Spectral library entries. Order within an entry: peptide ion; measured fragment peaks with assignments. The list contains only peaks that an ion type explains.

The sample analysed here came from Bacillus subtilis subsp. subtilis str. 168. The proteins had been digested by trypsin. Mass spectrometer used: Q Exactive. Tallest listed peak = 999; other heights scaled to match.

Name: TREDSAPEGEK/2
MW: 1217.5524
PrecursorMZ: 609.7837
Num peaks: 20
102.055 117 immonium E
129.102 608 y1-18
130.086 588 y1-17
147.113 753 y1
227.102 101 internal-PE
241.129 111 b2-17
258.145 206 y2-18
276.157 60 y2
333.174 429 y3
413.165 64 internal-PEGE
502.224 240 b4
559.270 345 y5
632.297 83 a6
660.297 552 b6
717.336 89 y7
886.380 451 b8
943.399 272 b9
1044.449 82 a10
1072.451 201 b10
1218.559 999 precursor
Confidence: very strong

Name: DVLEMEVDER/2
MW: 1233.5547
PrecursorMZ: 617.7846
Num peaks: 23
102.056 36 immonium E
104.053 57 immonium M
158.093 26 y1-17
175.119 225 y1
187.108 999 a2
213.160 19 internal-VL
215.103 598 b2
215.138 150 internal-LE-28
233.096 26 internal-EM-28
243.134 263 internal-LE
261.090 35 internal-EM
304.162 564 y2
328.187 127 b3
402.164 16 y3-17
419.187 74 y3
457.230 35 b4
518.257 163 y4
629.287 16 y5-18
647.301 214 y5
778.341 486 y6
889.373 103 y7-18
907.382 461 y7
1020.468 397 y8
Confidence: very strong

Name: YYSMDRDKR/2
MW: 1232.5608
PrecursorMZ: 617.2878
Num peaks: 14
112.087 18 immonium R-17
136.076 314 immonium Y
158.092 18 y1-17
175.119 379 y1
272.136 41 internal-DR
285.202 15 y2-18
286.188 25 y2-17
287.674 48 y4^2
299.138 166 a2
303.214 999 y2
327.131 17 b2
396.154 17 b3-18
931.358 538 b7
1059.447 75 b8
Confidence: very strong